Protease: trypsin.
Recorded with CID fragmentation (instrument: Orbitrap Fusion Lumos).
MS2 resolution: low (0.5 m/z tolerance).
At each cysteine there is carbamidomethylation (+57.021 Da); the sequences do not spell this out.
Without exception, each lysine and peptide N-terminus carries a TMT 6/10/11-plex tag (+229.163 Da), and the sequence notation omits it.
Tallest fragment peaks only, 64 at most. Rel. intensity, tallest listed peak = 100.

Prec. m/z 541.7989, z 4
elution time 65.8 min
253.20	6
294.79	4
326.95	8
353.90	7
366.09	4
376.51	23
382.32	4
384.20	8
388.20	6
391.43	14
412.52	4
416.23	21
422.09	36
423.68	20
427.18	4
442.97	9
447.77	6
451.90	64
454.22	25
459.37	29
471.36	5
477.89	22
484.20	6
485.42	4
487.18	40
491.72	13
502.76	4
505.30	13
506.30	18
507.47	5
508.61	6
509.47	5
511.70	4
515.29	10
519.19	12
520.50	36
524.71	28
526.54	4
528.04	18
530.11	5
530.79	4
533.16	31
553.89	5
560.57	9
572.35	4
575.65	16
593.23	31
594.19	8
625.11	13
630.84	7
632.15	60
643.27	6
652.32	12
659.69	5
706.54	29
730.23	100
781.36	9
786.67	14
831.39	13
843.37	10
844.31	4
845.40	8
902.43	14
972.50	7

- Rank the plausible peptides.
  VLHSFHAQLPVLSDSER
Chance of being right: 0.98

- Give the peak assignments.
  391.43 y3
506.30 y4
593.23 y5
706.54 y6
353.90 y6++
902.43 y8
451.90 y8++
508.61 y9++
572.35 y10++
575.65 b8++
384.20 b8+++
632.15 b9++
454.22 b10+++
730.23 b11++
487.18 b11+++
786.67 b12++
442.97 y8-H2O++
507.47 y4 M+1
594.19 y5 M+1

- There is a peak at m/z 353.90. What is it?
  Identity of m/z 353.90: y6++ - the last 6 residues (LSDSER), charge 2+.